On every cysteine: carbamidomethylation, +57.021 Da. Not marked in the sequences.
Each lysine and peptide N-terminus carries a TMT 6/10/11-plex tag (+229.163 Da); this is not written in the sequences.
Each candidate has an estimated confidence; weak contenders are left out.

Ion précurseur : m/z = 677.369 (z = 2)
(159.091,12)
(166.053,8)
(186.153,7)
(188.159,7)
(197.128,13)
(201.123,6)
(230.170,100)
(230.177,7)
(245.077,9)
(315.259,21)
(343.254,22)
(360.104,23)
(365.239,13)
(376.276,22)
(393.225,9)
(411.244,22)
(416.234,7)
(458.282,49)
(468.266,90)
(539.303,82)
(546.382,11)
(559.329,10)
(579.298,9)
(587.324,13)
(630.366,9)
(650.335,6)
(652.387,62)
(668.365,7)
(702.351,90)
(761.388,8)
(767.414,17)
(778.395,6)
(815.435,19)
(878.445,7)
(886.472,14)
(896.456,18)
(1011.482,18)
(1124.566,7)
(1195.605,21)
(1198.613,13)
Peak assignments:
mz,ion
376.28,y1 +K
767.41,y4 +EFD
896.46,y5 +E
1011.48,y6 +D
343.25,b1 +I
458.28,b2 +D
587.32,b3 +E
878.45,y5-H2O
315.26,a1
559.33,a3
668.37,p-H2O^2
230.17,intact tag
Sequence: IDEEFDK 90%
PTMs: only the fixed ones | Organism: Rattus norvegicus | Order not fixed by the main ion series: E4-D6

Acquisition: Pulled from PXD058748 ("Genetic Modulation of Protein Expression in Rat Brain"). The sample under study is from Rattus norvegicus. Digestion enzyme: trypsin. Recorded with HCD fragmentation (instrument: Orbitrap Fusion).